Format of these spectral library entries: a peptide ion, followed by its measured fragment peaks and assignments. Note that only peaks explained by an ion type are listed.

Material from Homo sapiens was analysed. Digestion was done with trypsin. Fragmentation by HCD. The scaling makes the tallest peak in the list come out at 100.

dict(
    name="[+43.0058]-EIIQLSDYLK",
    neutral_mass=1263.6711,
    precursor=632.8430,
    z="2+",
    masses=[102.055,129.102,130.086,136.076,145.061,147.113,173.056,203.064,214.155,242.150,260.197,286.140,298.142,316.151,355.235,366.130,399.224,423.261,444.209,479.214,538.290,625.320,738.405,849.439,866.463,979.543],
    heights=[22,13,9,26,23,17,100,3,5,13,13,41,5,5,5,14,5,13,4,8,5,17,14,19,10,6],
    label=["Imm-E","y1-18","y1-17","Imm-Y","a1","y1","b1","int. SD","int. IQ-28","int. IQ","y2","b2","int. LSD-18","int. LSD","int. IIQ","int. SDY","b3","y3","int. QLSD","int. LSDY","y4","y5","y6","y7-17","y7","y8"]
)
Estimated probability: 99%